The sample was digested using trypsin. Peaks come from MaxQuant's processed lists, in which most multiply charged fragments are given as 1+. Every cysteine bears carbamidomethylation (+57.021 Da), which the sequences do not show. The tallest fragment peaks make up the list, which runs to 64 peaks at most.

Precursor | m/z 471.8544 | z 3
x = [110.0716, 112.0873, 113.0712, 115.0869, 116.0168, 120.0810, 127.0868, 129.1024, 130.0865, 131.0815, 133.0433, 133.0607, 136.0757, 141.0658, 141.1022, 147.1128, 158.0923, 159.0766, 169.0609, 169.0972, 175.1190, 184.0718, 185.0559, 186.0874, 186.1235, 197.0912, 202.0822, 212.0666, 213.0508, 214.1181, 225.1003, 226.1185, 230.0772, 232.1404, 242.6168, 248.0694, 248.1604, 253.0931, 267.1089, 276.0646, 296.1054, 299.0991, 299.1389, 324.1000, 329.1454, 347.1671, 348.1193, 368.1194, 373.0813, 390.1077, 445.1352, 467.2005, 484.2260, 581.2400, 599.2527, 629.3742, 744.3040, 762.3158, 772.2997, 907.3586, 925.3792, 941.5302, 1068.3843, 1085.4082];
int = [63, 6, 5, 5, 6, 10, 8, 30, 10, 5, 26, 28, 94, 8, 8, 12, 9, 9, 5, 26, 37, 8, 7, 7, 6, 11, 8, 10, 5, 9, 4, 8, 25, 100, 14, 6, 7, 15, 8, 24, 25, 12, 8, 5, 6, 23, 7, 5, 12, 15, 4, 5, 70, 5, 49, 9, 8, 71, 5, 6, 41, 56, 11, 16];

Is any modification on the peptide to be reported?
Nope.

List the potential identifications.
VNDCYYDHDGR [99%]

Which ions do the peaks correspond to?
ion	m/z
immonium H	110.0716
immonium R-NH3	112.0873
immonium C(cam)	133.0433
immonium Y	136.0757
y1-NH3	158.0923
y1	175.1190
a2	186.1235
b2-NH3	197.0912
internal ND-CO	202.0822
b2	214.1181
internal DH-CO	225.1003
internal ND	230.0772
y2	232.1404
y4²⁺	242.6168
internal DC-CO	248.0694
internal DH	253.0931
internal DC	276.0646
internal CY-CO	296.1054
internal CY	324.1000
b3	329.1454
y3	347.1671
internal DHD	368.1194
internal NDC	390.1077
y4-NH3	467.2005
y4	484.2260
y5-H2O	581.2400
y5	599.2527
y6-H2O	744.3040
y6	762.3158
y7	925.3792
y8-NH3	1068.3843
y8	1085.4082

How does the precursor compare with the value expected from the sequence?
Taking 471.8545 as the calculated m/z, the error equals -0.1 ppm.

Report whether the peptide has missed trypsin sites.
None present.